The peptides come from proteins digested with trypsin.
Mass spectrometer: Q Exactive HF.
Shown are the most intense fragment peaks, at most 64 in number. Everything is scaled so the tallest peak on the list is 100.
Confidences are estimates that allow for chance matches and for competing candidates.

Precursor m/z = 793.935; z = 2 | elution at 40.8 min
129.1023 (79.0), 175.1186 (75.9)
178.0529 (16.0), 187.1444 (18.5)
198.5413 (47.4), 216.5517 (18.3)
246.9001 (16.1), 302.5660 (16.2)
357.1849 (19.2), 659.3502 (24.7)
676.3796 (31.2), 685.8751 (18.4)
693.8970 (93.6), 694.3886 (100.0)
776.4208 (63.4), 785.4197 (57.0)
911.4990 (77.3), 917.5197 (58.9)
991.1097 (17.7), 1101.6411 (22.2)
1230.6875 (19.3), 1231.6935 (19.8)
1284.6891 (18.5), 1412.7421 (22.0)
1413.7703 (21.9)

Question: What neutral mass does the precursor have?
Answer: First m/z − 1.00728, then × 2: 1585.855 Da.

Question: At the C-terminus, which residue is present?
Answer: Arginine, written R.

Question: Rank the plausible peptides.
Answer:
#1 AEREALGALPLYQR (99%)

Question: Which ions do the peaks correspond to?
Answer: 693.8970 y12²⁺, 911.4990 b9, 175.1186 y1, 917.5197 y8, 785.4197 precursor-NH3²⁺, 676.3796 y5, 659.3502 y5-NH3, 1101.6411 y10, 1412.7421 b13, 1231.6935 y11 13C, 1230.6875 y11, 357.1849 b3, 1284.6891 b12

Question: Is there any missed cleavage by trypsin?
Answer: Yes, 1; the enzyme did not cut after R3.

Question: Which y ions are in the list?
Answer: y1, y5, y8, y10, y11 and y12.